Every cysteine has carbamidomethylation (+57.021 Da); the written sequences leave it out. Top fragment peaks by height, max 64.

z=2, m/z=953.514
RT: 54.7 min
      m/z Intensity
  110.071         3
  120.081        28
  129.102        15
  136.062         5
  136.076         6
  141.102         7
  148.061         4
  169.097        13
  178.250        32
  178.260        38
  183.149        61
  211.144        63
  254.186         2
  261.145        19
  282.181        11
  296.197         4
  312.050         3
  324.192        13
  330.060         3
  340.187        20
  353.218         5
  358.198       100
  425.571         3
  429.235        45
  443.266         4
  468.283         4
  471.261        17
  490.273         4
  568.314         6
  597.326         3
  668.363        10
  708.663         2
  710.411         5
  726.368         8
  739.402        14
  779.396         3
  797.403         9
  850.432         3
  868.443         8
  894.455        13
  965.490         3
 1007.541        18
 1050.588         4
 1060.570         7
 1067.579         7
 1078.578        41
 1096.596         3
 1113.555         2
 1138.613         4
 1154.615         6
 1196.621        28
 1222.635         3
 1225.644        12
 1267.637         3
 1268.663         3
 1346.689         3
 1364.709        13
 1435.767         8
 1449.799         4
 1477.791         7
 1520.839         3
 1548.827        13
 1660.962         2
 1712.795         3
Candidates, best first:
1. [Gln->pyro-Glu]-QLVFPLEKEEPAIAPIE (near certain)
Modified residues: cyclisation to pyroglutamate on the N-terminus
Molecular formula: C90H140N18O27
Monoisotopic mass: 1905.0135 Da
Matched intensity: 73%
Bond coverage: 12 of 16
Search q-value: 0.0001
Protein's organism: Homo sapiens
Neutral mass: 1905.013 Da
Stretches of unproven order: Q1-V3, K8-E9, P11-A12
Fragment ions:
| m/z | ion |
|---|---|
| 120.081 | Imm-F |
| 141.102 | internal-PA-28 |
| 148.061 | y1 |
| 169.097 | internal-PA |
| 183.149 | internal-PL-28 |
| 211.144 | internal-PL |
| 261.145 | y2 |
| 282.181 | internal-PAI |
| 296.197 | a3 |
| 324.192 | b3 |
| 340.187 | y3-18 |
| 353.218 | internal-PAIA |
| 358.198 | y3 |
| 429.235 | y4 |
| 443.266 | a4 |
| 468.283 | internal-PLEK |
| 471.261 | b4 |
| 568.314 | b5 |
| 597.326 | internal-PLEKE |
| 710.411 | y7 |
| 726.368 | internal-PLEKEE |
| 739.402 | b13^2 |
| 1067.579 | b9 |
| 1078.578 | y10-18 |
| 1096.596 | y10 |
| 1196.621 | b10 |
| 1225.644 | y11 |
| 1364.709 | b12 |
| 1435.767 | y13 |
| 1449.799 | a13 |
| 1477.791 | b13 |
| 1520.839 | a14 |
| 1548.827 | b14 |

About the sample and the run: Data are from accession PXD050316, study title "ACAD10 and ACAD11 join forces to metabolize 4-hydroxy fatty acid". The origin of the sample is Homo sapiens. Recorded for this sample: material: cell lysate affinity pull-down; extract: anti-HA pull-down. The protease used was Glu-C. Fragmentation was carried out by HCD, with Orbitrap Fusion Lumos as the instrument.